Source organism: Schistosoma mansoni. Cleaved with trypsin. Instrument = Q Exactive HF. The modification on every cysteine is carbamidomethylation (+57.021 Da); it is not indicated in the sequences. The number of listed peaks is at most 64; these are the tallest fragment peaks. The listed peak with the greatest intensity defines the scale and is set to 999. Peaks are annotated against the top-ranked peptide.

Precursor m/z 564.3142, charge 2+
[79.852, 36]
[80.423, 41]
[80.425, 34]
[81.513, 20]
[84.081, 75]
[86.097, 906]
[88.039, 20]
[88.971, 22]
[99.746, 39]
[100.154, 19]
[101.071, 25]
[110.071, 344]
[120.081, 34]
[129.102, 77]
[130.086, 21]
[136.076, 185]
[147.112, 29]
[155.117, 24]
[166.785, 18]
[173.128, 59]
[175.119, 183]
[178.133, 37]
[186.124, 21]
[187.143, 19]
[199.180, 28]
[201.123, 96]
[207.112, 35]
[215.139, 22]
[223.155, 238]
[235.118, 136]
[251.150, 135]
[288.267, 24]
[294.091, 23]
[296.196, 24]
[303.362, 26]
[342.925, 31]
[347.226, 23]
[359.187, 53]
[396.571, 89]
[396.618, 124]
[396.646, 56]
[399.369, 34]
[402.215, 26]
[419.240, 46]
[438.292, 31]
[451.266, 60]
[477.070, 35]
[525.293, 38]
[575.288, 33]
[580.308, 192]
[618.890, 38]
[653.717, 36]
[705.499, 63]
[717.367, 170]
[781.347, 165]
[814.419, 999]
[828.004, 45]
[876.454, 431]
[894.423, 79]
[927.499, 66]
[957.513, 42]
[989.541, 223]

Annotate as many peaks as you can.
175.119 [y1 +R] | 451.266 [y3 +YI] | 580.308 [y4 +E] | 717.367 [y5 +H] | 359.187 [y5(2+)] | 814.419 [y6 +P] | 927.499 [y7 +I] | 201.123 [b2 +LS] | 296.196 [b3-H2O] | 173.128 [a2] | 235.118 [int(PH)] | 86.097 [L/I immonium] | 110.071 [H immonium] | 136.076 [Y immonium]

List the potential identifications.
1. LSIPHEYIR (very high, 99%)

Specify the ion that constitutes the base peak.
The peak at m/z 814.419 belongs to y6, i.e. the last 6 residues (PHEYIR), charge 1+.

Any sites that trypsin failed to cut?
No, none.

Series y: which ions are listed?
y1, y3, y4, y5, y6 and y7.